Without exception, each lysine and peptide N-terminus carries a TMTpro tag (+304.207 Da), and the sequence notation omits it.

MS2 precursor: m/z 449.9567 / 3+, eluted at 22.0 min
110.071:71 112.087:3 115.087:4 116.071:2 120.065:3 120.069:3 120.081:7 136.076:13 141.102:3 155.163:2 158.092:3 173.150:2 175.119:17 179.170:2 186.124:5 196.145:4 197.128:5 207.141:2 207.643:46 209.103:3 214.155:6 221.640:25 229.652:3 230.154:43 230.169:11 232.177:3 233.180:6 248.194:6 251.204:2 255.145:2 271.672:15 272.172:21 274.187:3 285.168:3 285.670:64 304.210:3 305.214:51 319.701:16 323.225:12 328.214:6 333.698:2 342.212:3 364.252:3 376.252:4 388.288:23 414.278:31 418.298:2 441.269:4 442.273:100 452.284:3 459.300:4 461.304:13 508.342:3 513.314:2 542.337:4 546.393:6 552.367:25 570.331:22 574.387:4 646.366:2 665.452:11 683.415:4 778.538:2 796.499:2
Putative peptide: HLGATIK [0.50]
Measured neutral mass: 1346.848 Da
Labelled peaks: 110.071 immonium H, 221.640 b1^2+, 305.214 tag ion, 342.212 b4^2+, 414.278 a1, 442.273 b1, 546.393 y2-18, 665.452 y3, 683.415 b4

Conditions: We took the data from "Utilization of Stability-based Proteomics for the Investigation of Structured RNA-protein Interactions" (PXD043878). The specimen is from Homo sapiens. Sample details: strain: LNCaP; material: nuclear lysate. enzyme=trypsin. Precursors were fragmented using HCD; instrument: Orbitrap Exploris 480.